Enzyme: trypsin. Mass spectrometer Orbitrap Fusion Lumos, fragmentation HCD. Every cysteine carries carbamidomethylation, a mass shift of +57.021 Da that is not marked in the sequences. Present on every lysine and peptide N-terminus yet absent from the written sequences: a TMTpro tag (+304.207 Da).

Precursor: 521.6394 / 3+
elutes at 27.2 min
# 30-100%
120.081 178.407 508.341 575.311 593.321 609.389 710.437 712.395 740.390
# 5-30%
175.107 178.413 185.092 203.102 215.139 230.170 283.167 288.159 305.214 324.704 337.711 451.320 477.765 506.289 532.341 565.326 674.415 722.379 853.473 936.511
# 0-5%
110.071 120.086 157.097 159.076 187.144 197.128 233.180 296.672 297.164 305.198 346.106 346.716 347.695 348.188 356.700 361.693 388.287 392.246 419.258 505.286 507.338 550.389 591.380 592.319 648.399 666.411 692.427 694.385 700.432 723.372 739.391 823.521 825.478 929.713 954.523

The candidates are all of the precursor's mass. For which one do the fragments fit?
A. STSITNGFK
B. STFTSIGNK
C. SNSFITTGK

SNSFITTGK, labeled C.

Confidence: 0.99
Peaks accounted for: b4 at 740.390, b3 at 593.321, y2 at 508.341, immonium F at 120.081, y3 at 609.389, y4 at 710.437, b3-H2O at 575.311, a4 at 712.395, y1 at 451.320, b5 at 853.473, b2 at 506.289, b4-H2O at 722.379, a3 at 565.326, internal-TT-CO at 175.107, intact tag at 305.214, internal-TT-H2O at 185.092, internal-IT at 215.139, internal-TT at 203.102, b6-H2O at 936.511, a5 at 825.478, y5 at 823.521, y3++ at 305.198, b1 at 392.246, internal-IT-H2O at 197.128, y3-H2O at 591.380, y4-H2O at 692.427, b6 at 954.523, internal-TG at 159.076, y4-H2O++ at 346.716, internal-IT-CO at 187.144